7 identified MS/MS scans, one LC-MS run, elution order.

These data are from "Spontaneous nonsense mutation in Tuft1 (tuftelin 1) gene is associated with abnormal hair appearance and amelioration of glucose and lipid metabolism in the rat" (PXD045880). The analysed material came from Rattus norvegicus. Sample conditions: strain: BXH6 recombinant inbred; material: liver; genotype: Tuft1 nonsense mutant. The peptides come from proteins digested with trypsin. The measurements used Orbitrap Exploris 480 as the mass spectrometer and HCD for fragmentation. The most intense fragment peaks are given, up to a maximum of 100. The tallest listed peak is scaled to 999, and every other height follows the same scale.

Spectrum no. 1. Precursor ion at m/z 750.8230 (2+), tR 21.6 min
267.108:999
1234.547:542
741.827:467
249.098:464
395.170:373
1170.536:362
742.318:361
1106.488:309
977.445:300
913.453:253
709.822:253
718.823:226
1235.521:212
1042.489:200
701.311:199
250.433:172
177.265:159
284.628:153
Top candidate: EHQETLDM[Oxidation]DNPR
Assignment confidence: 90%
Mods: oxidation on M8
Precursor error: +0.3 ppm
Cleavages seen: 3 of 11
Annotated peaks: [(267.11, "b2+"), (1234.55, "y10+"), (741.83, "p-H2O++"), (249.10, "b2-H2O+"), (395.17, "b3+"), (742.32, "p-NH3++"), (1106.49, "y9+"), (977.45, "y8+"), (1042.49, "y9-CH4SO+")]

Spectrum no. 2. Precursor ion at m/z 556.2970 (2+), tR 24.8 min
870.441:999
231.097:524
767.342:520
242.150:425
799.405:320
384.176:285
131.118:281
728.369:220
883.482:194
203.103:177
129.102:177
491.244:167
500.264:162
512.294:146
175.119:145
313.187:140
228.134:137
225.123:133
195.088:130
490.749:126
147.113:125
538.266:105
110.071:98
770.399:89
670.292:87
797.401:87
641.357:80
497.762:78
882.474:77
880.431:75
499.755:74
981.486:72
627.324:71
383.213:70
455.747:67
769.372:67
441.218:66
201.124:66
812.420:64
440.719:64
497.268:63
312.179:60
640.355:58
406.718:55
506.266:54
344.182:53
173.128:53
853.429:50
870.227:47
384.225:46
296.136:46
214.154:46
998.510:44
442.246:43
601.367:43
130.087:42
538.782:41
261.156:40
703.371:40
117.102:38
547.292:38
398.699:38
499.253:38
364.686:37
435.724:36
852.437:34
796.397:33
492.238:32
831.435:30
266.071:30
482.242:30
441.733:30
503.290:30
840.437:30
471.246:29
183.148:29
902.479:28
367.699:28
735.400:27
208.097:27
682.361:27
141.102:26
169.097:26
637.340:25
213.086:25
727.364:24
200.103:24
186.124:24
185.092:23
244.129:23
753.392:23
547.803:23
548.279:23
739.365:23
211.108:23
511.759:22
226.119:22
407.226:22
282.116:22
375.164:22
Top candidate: LQAATDSIHR
Assignment confidence: 99%
Mods: none
Precursor error: +1.1 ppm
Cleavages seen: 8 of 9
Annotated peaks: [(870.44, "y8+"), (242.15, "b2+"), (799.41, "y7+"), (728.37, "y6+"), (491.24, "y9-NH3++"), (512.29, "y4+"), (175.12, "y1+"), (313.19, "b3+"), (225.12, "b2-NH3+"), (490.75, "y9-H2O++"), (110.07, "imm. H"), (499.76, "y9++"), (627.32, "y5+"), (312.18, "y2+"), (384.23, "b4+"), (214.15, "a2+"), (998.51, "y9+"), (547.29, "p-H2O++"), (364.69, "y6++"), (435.72, "y8++"), (852.44, "y8-H2O+"), (244.13, "AAT internal"), (226.12, "AAT-H2O internal")]

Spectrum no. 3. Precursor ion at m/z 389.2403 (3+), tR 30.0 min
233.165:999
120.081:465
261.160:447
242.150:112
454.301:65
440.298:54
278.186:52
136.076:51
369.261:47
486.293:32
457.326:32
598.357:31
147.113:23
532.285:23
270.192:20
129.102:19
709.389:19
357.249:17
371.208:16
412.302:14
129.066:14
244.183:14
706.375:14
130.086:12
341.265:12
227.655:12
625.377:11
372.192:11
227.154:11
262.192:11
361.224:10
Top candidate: RLVAQGSPPLK
Assignment confidence: 90%
Mods: none
Precursor error: +1.0 ppm
Cleavages seen: 8 of 10
Annotated peaks: [(454.30, "y4+"), (440.30, "b4+"), (369.26, "b3+"), (598.36, "y6+"), (147.11, "y1+"), (270.19, "b2+"), (129.10, "y1-H2O+"), (709.39, "y7-NH3+"), (357.25, "y3+"), (412.30, "a4+"), (130.09, "y1-NH3+"), (341.27, "a3+"), (227.66, "y4++"), (625.38, "b6+")]

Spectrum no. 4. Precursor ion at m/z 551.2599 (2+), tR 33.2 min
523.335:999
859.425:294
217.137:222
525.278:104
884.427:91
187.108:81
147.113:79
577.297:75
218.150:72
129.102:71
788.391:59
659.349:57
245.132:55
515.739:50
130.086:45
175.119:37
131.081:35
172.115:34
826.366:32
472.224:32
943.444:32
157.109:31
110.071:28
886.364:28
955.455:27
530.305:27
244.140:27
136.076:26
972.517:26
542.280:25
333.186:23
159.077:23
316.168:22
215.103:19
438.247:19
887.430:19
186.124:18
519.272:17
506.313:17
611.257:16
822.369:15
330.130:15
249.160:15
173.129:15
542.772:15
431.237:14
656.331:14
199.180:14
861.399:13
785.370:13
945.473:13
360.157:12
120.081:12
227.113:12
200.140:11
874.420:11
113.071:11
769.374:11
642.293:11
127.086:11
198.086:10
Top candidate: ASGTEHWWK
Assignment confidence: 90%
Mods: none
Precursor error: +1.2 ppm
Cleavages seen: 6 of 8
Annotated peaks: [(147.11, "y1+"), (129.10, "y1-H2O+"), (515.74, "y8++"), (130.09, "y1-NH3+"), (131.08, "a2+"), (472.22, "y7++"), (943.44, "y7+"), (110.07, "imm. H"), (159.08, "b2+"), (316.17, "y2-NH3+"), (519.27, "y3+"), (656.33, "y4+"), (785.37, "y5+"), (198.09, "b3-H2O+")]

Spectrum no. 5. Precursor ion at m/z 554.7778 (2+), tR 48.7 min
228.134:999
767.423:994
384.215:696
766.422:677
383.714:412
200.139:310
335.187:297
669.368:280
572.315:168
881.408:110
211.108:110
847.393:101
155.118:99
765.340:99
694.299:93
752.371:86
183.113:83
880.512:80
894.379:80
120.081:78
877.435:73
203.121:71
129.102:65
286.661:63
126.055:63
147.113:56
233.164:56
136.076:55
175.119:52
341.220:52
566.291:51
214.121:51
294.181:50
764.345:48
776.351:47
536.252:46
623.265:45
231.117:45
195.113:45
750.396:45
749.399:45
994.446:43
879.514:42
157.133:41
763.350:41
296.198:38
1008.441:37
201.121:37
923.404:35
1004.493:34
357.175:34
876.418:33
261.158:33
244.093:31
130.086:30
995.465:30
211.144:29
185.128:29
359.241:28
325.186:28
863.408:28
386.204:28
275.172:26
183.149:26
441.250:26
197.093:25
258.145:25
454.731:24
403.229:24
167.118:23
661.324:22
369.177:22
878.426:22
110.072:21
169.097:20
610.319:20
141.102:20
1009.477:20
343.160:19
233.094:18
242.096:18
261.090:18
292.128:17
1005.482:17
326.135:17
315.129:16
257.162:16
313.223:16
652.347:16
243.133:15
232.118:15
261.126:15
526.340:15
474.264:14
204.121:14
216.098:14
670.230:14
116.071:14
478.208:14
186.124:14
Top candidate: NLEWYQQK
Assignment confidence: 99%
Mods: none
Precursor error: +5.5 ppm
Cleavages seen: 6 of 7
Annotated peaks: [(228.13, "b2+"), (200.14, "a2+"), (881.41, "y6+"), (211.11, "b2-NH3+"), (752.37, "y5+"), (129.10, "y1-H2O+"), (147.11, "y1+"), (136.08, "imm. Y"), (566.29, "y4+"), (357.18, "b3+"), (130.09, "y1-NH3+"), (863.41, "y6-H2O+"), (386.20, "y3-NH3+"), (275.17, "y2+"), (258.15, "y2-NH3+"), (403.23, "y3+"), (257.16, "y2-H2O+"), (478.21, "WYQ internal")]
Probably co-isolated: INIPPPSVNR [z=2] - y1+ 175.12, b3+ 341.22, y5+ 572.32, y6+ 669.37, y7+ 766.42

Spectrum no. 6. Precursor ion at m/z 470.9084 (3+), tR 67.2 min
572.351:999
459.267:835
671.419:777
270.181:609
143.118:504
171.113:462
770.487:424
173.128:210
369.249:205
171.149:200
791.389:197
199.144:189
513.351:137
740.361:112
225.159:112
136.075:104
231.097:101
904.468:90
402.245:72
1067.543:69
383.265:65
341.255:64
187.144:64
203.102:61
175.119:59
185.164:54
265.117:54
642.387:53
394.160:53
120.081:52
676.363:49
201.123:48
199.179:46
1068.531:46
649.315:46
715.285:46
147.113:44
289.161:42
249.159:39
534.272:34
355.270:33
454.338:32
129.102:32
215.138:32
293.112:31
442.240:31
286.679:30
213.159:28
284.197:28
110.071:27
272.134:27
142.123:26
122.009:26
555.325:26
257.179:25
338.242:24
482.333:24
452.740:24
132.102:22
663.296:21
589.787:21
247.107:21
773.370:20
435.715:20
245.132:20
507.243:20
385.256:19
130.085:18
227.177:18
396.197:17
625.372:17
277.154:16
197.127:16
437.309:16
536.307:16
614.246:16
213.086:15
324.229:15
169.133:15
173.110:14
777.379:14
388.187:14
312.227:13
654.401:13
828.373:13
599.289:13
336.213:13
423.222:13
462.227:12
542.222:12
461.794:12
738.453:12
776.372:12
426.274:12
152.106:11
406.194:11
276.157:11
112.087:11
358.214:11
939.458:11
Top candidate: ITEYLC[Methylthio]EPLRK
Assignment confidence: 90%
Mods: methylthio (MMTS) blocking on C6
Precursor error: -0.9 ppm
Cleavages seen: 8 of 10
Annotated peaks: [(791.39, "y6+"), (513.35, "y4+"), (136.08, "imm. Y"), (904.47, "y7+"), (1067.54, "y8+"), (187.14, "a2+"), (642.39, "y5+"), (649.32, "y10++"), (147.11, "y1+"), (534.27, "y8++"), (129.10, "y1-H2O+"), (215.14, "b2+"), (257.18, "y4++"), (452.74, "y7++"), (589.79, "y9-H2O++"), (773.37, "y6-H2O+"), (507.24, "b4+"), (130.09, "y1-NH3+"), (396.20, "y6++"), (625.37, "y5-NH3+"), (197.13, "b2-H2O+"), (112.09, "imm. R-NH3")]
Probably co-isolated: GIVVLGINR [z=2] - b2+ 171.11, y1+ 175.12, b3+ 270.18, y2+ 289.16, b4+ 369.25, y3+ 402.25, y4+ 459.27, b5+ 482.33, y5+ 572.35, y6+ 671.42, y7+ 770.49

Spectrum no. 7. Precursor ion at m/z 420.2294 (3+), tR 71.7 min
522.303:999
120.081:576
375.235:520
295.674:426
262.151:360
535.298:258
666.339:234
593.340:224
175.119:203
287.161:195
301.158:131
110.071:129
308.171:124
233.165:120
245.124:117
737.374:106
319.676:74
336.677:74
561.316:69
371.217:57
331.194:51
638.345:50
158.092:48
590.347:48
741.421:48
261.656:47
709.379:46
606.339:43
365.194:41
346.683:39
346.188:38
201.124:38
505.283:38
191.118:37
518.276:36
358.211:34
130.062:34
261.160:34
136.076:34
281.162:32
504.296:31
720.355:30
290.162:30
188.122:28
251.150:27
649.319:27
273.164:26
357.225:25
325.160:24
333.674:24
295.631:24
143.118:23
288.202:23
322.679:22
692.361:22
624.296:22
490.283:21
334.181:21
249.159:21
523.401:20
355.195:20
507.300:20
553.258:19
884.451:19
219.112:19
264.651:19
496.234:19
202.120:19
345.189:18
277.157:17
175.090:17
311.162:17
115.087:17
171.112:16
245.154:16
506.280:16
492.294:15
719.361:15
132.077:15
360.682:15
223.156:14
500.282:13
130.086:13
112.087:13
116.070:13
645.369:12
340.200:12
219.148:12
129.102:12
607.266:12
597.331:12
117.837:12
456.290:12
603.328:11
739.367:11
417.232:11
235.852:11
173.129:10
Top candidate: GLHLNMAFISR
Assignment confidence: 99%
Mods: none
Precursor error: +0.9 ppm
Cleavages seen: 8 of 10
Annotated peaks: [(522.30, "y4+"), (120.08, "imm. F"), (375.24, "y3+"), (262.15, "y2+"), (535.30, "b5+"), (666.34, "b6+"), (593.34, "y5+"), (175.12, "y1+"), (110.07, "imm. H"), (308.17, "b3+"), (233.17, "FI-CO internal"), (245.12, "y2-NH3+"), (737.37, "b7+"), (638.35, "a6+"), (158.09, "y1-NH3+"), (261.66, "y4++"), (709.38, "a7+"), (365.19, "HLN internal"), (201.12, "IS internal"), (191.12, "AF-CO internal"), (518.28, "b5-NH3+"), (358.21, "y3-NH3+"), (261.16, "FI internal"), (504.30, "y4-H2O+"), (720.36, "b7-NH3+"), (290.16, "b3-H2O+"), (188.12, "y3++"), (251.15, "LH internal"), (649.32, "b6-NH3+"), (357.23, "y3-H2O+"), (325.16, "b6-NH3++"), (333.67, "b6++"), (143.12, "a2+"), (507.30, "a5+"), (884.45, "b8+"), (219.11, "AF internal"), (496.23, "HLNM internal"), (171.11, "b2+"), (719.36, "b7-H2O+"), (360.68, "b7-NH3++"), (223.16, "LH-CO internal"), (112.09, "imm. R-NH3"), (173.13, "IS-CO internal")]